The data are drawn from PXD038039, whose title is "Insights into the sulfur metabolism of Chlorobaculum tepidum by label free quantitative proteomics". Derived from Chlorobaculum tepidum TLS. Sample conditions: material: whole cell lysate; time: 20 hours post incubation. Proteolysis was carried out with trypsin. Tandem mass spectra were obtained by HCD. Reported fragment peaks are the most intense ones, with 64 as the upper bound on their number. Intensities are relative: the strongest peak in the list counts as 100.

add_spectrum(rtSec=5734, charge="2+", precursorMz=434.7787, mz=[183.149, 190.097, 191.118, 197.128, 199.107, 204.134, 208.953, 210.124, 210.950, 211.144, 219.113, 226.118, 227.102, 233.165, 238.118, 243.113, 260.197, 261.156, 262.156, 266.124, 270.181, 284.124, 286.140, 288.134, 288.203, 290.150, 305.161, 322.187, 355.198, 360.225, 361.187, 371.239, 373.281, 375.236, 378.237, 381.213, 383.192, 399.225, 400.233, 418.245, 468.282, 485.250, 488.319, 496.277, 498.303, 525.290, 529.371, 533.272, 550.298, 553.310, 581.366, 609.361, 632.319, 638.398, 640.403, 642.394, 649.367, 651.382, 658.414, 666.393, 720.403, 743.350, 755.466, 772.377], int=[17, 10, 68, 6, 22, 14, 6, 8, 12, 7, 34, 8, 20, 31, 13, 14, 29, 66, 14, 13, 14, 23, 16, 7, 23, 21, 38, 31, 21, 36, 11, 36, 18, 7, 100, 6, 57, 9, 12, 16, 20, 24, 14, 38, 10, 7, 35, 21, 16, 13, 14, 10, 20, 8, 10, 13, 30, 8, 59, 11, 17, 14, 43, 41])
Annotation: y2 at 260.197, y3 at 373.281, y5 at 529.371, y6 at 658.414, y7 at 755.466, y7(2+) at 378.237, b2 at 211.144, b5 at 496.277, b6 at 609.361, y6-H2O at 640.403, a2 at 183.149, a5 at 468.282, a6 at 581.366, internal GVI at 270.181, internal PEG at 284.124, internal EGV at 286.140, internal PEGV at 383.192, internal EGVI at 399.225
Leading candidate: LPEGVILK [secure, 99%]
Modifications: none
Formula: C41H73N9O11
Monoisotopic mass: 867.5430 Da
Bonds covered: 5 of 7
Protein match: 6-carboxy-5,6,7,8-tetrahydropterin synthase (CT1437, Q8KCI4)
Protein positions: 154-161